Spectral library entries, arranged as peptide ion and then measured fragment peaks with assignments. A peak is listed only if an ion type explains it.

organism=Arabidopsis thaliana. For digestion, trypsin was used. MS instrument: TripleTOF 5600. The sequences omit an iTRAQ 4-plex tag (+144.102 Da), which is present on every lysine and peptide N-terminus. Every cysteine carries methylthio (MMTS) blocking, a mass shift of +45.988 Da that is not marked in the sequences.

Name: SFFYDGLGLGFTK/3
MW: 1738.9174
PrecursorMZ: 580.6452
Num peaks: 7
392.263 405 y2
526.291 405 y9(2+)
539.323 409 y3
596.353 999 y4
766.463 405 y6
804.371 359 b5
1031.488 405 b8
Posterior probability: 0.99